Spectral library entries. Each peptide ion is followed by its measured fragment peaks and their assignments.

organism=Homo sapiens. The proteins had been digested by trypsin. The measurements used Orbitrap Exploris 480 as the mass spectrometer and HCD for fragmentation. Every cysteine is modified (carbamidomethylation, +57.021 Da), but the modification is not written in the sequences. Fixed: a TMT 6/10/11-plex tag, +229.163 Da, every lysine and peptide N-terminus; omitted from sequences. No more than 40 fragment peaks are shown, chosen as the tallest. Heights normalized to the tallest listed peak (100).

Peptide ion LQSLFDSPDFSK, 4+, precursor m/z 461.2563
120.08	100	imm. F
165.10	5	?
175.07	6	internal DS-CO
181.63	2	?
185.09	6	internal SP
186.04	3	?
203.06	3	internal DS
213.09	26	internal PD
230.17	13	tag ion
263.10	4	internal FD
315.26	3	a(1)
332.12	3	internal FDS-H2O
343.25	15	b(1)
350.14	5	internal FDS
360.28	6	?
376.28	31	y(1)
411.73	3	y(5)++
412.23	5	?
426.96	3	?
463.31	63	y(2)
464.23	4	?
471.31	23	b(2)
530.35	10	a(3)
540.33	20	b(3)-H2O
558.34	39	b(3)
610.37	15	y(3)
643.44	7	a(4)
671.43	16	b(4)
707.38	4	y(4)-H2O
725.41	11	y(4)
818.49	6	b(5)
822.46	7	y(5)
934.52	3	?
1159.54	3	?
1281.07	3	?
Confidence: confident, 99%